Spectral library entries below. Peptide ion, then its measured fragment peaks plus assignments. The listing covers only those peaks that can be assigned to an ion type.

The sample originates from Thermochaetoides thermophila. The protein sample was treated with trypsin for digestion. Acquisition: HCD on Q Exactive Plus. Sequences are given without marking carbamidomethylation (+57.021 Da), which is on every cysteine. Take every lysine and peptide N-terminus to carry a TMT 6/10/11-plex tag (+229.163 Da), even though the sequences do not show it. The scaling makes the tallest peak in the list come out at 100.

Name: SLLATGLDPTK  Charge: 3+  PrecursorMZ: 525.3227
143.118	6 (internal GL-CO)
159.076	3 (internal TG)
171.112	9 (internal GL)
185.092	3 (internal DP-CO)
199.107	2 (internal PT)
213.087	2 (internal DP)
229.117	3 (internal LD)
230.170	10 (cleaved tag)
272.159	2 (internal TGL)
278.686	2 (y3-H2O++)
286.139	6 (internal GLD)
287.691	36 (y3++)
317.201	4 (b1)
336.198	3 (y4-H2O++)
345.204	3 (y4++)
376.275	30 (y1)
387.186	7 (internal TGLD)
402.290	2 (a2)
430.285	18 (b2)
459.312	4 (y2-H2O)
477.322	39 (y2)
515.374	4 (a3)
543.369	42 (b3)
556.365	6 (y3-H2O)
574.375	100 (y3)
586.412	3 (a4)
614.406	39 (b4)
687.460	3 (a5)
689.402	18 (y4)
697.445	3 (b5-H2O)
715.454	20 (b5)
744.480	2 (a6)
754.465	11 (b6-H2O)
772.475	54 (b6)
857.563	3 (a7)
885.559	7 (b7)
1000.586	21 (b8)
Certainty: secure, 99%